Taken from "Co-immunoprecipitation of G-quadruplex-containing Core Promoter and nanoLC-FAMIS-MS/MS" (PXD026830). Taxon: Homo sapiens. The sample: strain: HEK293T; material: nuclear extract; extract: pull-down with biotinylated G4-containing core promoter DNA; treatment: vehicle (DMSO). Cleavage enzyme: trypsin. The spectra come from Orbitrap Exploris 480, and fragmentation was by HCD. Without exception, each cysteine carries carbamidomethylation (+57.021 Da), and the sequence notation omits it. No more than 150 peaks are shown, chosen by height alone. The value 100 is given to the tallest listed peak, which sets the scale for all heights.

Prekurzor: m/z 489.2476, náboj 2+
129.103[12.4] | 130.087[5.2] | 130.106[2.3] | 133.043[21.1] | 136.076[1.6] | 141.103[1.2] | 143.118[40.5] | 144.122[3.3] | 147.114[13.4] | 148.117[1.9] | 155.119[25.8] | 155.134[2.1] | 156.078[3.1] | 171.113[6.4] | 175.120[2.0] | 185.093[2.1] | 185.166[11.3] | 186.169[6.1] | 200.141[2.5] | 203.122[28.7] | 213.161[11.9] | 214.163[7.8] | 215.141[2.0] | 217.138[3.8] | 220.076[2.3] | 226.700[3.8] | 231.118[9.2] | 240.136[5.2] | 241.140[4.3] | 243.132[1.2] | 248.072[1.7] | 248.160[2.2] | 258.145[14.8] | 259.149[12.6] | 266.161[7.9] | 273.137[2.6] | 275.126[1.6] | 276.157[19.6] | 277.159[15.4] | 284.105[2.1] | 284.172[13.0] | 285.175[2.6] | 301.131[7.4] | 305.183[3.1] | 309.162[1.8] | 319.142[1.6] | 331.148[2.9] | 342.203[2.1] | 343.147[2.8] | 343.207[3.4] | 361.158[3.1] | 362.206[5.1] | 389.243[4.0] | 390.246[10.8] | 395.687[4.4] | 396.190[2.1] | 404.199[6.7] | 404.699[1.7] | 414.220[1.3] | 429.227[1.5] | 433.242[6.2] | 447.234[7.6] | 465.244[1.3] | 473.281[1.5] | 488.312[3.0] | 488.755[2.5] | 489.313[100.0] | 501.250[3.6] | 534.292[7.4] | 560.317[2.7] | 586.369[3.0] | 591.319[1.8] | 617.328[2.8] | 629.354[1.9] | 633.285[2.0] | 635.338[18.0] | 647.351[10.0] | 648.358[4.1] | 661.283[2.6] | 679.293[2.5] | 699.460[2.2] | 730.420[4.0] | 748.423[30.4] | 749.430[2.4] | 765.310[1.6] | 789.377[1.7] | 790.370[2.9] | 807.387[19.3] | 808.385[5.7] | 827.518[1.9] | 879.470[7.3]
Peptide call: GLCSIYHK
Estimated probability: 0.99
Error: +0.6 ppm
Bonds covered: 6 of 7
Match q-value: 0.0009
Protein's organism: Homo sapiens
Neutral mass: 976.481 Da
Matched peaks: {"143.118": "a2", "133.043": "Imm-C(cam)", "807.387": "y6", "147.114": "y1", "284.172": "y2", "129.103": "y1-H2O", "647.351": "y5", "266.161": "y2-H2O", "447.234": "y3", "404.199": "y6²⁺", "171.113": "b2", "808.385": "y6 iso1", "130.087": "y1-NH3", "395.687": "y6-NH3²⁺", "648.358": "y5 iso1", "501.250": "SIYH internal", "144.122": "a2 iso1", "331.148": "b3", "790.370": "y6-NH3", "560.317": "y4", "285.175": "y2 iso1", "130.106": "y1-H2O iso1", "396.190": "y6-NH3²⁺ iso1", "148.117": "y1 iso1", "629.354": "y5-H2O", "789.377": "y6-H2O", "404.699": "y6²⁺ iso1", "136.076": "Imm-Y", "429.227": "y3-H2O"}
Probable second peptide in the scan: VMLTTAGGTK (2+, m/z 489.77): b2 231.118, y2 248.160, y3 305.183, y4 362.206, y5 433.242, y6 534.292, y7 635.338, y8 748.423